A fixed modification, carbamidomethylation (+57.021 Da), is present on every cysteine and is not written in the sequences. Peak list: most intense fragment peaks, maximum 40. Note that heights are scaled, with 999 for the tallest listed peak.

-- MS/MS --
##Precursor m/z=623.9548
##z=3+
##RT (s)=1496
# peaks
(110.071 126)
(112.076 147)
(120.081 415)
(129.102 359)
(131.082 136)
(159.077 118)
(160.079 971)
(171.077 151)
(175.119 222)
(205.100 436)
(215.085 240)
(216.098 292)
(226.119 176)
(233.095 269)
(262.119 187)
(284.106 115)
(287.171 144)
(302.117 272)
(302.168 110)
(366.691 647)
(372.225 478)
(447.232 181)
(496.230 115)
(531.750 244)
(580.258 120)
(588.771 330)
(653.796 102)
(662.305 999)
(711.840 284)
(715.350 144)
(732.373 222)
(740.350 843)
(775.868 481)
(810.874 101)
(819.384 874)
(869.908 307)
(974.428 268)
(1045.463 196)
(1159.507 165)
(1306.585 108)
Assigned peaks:
Imm-F: 120.081
SA-CO internal: 131.082
SA internal: 159.077
y1: 175.119
a2: 205.100
b2-H2O: 215.085
SAG internal: 216.098
b2: 233.095
FN internal: 262.119
b3-H2O: 302.117
y5 2+: 302.168
y6 2+: 366.691
y4: 447.232
y9 2+: 496.230
y10 2+: 531.750
y11-NH3 2+: 580.258
y11 2+: 588.771
y12-NH3 2+: 653.796
y12 2+: 662.305
y13 2+: 711.840
y6-NH3: 715.350
y6: 732.373
y14 2+: 740.350
y15 2+: 775.868
y16-NH3 2+: 810.874
y16 2+: 819.384
y17 2+: 869.908
y9-NH3: 974.428
y10-NH3: 1045.463
y11-NH3: 1159.507
y12-NH3: 1306.585
What it could be:
1. MTSAGVFNAGSDERANSR (99%)
Precursor mass error: -0.5 ppm
Intensity explained: 78%
Bonds covered: 13 of 17
Observed mass: 1868.843 Da
Order not shown by the fragments: G10-D12, A15-S17

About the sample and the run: Conditions of this sample: run type: standard. The technique used to fragment the peptides was HCD. Source: synthetic peptides.